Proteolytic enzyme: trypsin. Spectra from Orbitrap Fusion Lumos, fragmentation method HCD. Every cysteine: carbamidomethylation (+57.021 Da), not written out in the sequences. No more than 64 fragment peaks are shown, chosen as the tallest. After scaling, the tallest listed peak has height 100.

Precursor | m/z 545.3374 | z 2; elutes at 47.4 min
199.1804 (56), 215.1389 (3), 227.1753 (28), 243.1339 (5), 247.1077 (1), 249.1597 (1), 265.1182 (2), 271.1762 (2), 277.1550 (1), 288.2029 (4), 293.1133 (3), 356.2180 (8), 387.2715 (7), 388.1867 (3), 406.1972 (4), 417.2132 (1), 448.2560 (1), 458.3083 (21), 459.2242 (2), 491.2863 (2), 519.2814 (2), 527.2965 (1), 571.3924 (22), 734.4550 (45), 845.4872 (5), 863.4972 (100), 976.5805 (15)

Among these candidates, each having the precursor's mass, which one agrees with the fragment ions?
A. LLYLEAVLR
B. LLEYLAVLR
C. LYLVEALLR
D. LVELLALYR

Candidate B. The number of matched b and y ions is 6 for A, 10 for B, 3 for C and 1 for D.

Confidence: 0.99
Identified fragments: 863.4972 (y7), 199.1804 (a2), 734.4550 (y6), 227.1753 (b2), 571.3924 (y5), 458.3083 (y4), 976.5805 (y8), 356.2180 (b3), 387.2715 (y3), 845.4872 (y7-H2O), 243.1339 (internal LE), 288.2029 (y2), 406.1972 (internal LEY), 388.1867 (internal LEY-H2O), 215.1389 (internal LE-CO), 293.1133 (internal EY), 265.1182 (internal EY-CO), 519.2814 (b4), 491.2863 (a4), 271.1762 (y2-NH3), 277.1550 (internal YL), 249.1597 (internal YL-CO)